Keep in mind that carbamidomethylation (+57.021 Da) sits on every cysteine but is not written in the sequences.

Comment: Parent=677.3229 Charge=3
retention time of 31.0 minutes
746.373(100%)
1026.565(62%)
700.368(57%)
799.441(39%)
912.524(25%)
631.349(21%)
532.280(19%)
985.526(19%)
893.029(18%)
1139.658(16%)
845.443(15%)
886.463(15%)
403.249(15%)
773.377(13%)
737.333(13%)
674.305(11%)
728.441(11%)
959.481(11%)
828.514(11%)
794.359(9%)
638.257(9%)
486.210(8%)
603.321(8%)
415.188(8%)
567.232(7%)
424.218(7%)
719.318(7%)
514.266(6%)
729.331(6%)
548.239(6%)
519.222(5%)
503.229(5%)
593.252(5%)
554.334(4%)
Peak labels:
int(DVEA)	415.19
b5-CH4SO	503.23
y5-H2O	514.27
y5	532.28
b5	567.23
y6	631.35
b6	638.26
b7-H2O	719.32
y7-NH3	729.33
b7	737.33
y7	746.37
b8	794.36
y8	845.44
y9	959.48
Peptide: AFSNM(ox)AVGYNNVDVEAANK
Assignment confidence: fairly high, 90%
Competing matches: none close
PTMs: oxidation on M5
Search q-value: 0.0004
Residues the ladder does not order: A1-M5, Y9-N10, E15-K19

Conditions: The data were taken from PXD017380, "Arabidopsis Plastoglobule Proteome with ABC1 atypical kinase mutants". Biological source: Arabidopsis thaliana. Sample details: strain: Col-0; time: 2.5 weeks growth; medium: soil, 16 hour photoperiod. Proteolysis was carried out with trypsin. The experiment used Q Exactive as its mass spectrometer.